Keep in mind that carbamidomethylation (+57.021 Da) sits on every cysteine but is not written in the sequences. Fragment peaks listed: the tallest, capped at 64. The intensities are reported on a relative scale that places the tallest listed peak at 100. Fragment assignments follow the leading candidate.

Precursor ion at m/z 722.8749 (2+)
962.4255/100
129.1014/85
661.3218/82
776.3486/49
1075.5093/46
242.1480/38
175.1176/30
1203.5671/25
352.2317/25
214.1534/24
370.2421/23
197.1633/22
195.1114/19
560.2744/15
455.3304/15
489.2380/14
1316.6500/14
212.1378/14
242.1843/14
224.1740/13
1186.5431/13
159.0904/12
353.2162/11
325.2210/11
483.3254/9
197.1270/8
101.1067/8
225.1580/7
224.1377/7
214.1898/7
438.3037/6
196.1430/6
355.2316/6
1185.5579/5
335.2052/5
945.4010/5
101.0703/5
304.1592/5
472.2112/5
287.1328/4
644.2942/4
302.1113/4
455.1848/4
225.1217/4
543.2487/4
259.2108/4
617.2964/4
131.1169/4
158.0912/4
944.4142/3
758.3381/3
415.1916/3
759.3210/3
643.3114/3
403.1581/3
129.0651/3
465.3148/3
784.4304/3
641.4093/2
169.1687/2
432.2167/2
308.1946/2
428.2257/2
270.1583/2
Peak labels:
- 101.0703: immonium Q
- 101.1067: a1
- 129.0651: int. AG
- 158.0912: y1-NH3
- 159.0904: immonium W
- 175.1176: y1
- 214.1534: int. LQ-CO
- 214.1898: a2
- 224.1740: b2-H2O
- 225.1580: b2-NH3
- 242.1480: int. LQ
- 242.1843: b2
- 287.1328: y2-NH3
- 302.1113: int. WD
- 304.1592: y2
- 352.2317: b3-H2O
- 353.2162: b3-NH3
- 355.2316: int. LQI
- 370.2421: b3
- 403.1581: int. WDT
- 415.1916: y3-NH3
- 428.2257: int. QIW
- 432.2167: y3
- 455.3304: a4
- 465.3148: b4-H2O
- 472.2112: y4-NH3
- 483.3254: b4
- 489.2380: y4
- 543.2487: y5-NH3
- 560.2744: y5
- 643.3114: y6-H2O
- 644.2942: y6-NH3
- 661.3218: y6
- 758.3381: y7-H2O
- 759.3210: y7-NH3
- 776.3486: y7
- 784.4304: b6
- 944.4142: y8-H2O
- 945.4010: y8-NH3
- 962.4255: y8
- 1075.5093: y9
- 1185.5579: y10-H2O
- 1186.5431: y10-NH3
- 1203.5671: y10
- 1316.6500: y11
Match: KLQIWDTAGQER - tentative, 55% / KIQLWDTAGQER - speculative, 20% / KLQLWDTAGQER - speculative, 20%
The I/L forms fit the peaks equally well.
Neutral mass: 1443.735 Da

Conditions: Derived from Homo sapiens. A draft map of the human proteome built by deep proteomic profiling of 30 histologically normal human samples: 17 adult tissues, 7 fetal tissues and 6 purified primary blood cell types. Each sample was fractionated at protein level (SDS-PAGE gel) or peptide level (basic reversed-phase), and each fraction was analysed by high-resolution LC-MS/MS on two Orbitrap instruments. Sample conditions: clinical group: histologically normal; time: adult; material: monocytes; extract: basic reversed-phase peptide fractionation; method: basic reversed-phase fractionation, LTQ Orbitrap Velos; fraction: 11. Which fragmentation method? HCD.